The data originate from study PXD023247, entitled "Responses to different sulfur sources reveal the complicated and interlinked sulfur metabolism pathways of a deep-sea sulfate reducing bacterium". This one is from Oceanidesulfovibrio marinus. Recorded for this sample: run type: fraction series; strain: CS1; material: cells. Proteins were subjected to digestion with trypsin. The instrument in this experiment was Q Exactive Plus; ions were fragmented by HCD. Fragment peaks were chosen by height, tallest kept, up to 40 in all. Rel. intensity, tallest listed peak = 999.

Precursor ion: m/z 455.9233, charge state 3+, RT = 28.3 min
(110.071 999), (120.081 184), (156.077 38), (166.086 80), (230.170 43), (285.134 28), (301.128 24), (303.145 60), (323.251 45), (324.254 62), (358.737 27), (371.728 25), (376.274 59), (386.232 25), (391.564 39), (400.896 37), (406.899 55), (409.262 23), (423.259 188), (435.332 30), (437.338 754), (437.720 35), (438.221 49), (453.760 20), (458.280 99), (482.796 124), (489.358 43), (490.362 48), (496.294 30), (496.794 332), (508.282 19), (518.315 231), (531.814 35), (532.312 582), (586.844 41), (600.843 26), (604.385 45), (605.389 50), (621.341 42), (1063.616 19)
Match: (tmt)-K(tmt)EEFAHF (95%)
Modifications: a TMT 6/10/11-plex tag on the N-terminus and a TMT 6/10/11-plex tag on K1; Formula: C59[13C]8H98N12[15N]2O16; Calculated monoisotopic mass: 1364.7494 Da; Backbone bonds with an ion: 5 of 6; Protein: Malto-oligosyltrehalose trehalohydrolase (treZ, A0A6P1ZES5); Measured neutral mass: 1364.748 Da; Specificity: one end was not made by the enzyme
Ions assigned:
110.07: immonium H
120.08: immonium F
166.09: y1+
230.17: intact tag
285.13: y2-H2O+
303.15: y2+
358.74: b2++
423.26: b3++
496.79: b4++
532.31: b5++
600.84: b6++
1063.62: b5+